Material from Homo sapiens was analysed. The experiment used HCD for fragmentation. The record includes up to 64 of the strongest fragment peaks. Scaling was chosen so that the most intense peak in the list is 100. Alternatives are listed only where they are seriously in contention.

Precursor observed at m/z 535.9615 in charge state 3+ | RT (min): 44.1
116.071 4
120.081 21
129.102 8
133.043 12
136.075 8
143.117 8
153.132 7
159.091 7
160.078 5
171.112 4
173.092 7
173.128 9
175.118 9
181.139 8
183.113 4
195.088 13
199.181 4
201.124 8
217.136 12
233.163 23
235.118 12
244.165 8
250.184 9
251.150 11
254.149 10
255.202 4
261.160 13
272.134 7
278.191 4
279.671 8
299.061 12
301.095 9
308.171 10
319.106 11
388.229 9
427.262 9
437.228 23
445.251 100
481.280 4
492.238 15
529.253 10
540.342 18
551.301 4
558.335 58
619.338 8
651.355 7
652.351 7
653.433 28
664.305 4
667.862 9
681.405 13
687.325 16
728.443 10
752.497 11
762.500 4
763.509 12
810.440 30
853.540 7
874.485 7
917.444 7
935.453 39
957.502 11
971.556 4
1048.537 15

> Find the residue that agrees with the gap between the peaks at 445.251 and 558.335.
gap=113.084; residue=leucine or isoleucine (L/I); residue mass=113.084

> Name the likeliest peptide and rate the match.
VTAPHEATAGIIGVNR - 99%

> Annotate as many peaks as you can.
445.251 -> y4, 558.335 -> y5, 935.453 -> b10, 1048.537 -> b11, 254.149 -> b3-H2O, 728.443 -> y7, 173.128 -> a2, 175.118 -> y1, 667.862 -> y13^2, 388.229 -> y3, 279.671 -> y5^2, 201.124 -> b2, 619.338 -> y12^2, 244.165 -> a3, 272.134 -> y2-NH3, 917.444 -> b10-H2O, 971.556 -> y10, 183.113 -> b2-H2O

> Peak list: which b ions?
b2, b10 and b11.

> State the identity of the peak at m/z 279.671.
The signal at m/z 279.671 is annotated y5^2: the last 5 residues (IGVNR), charge 2+.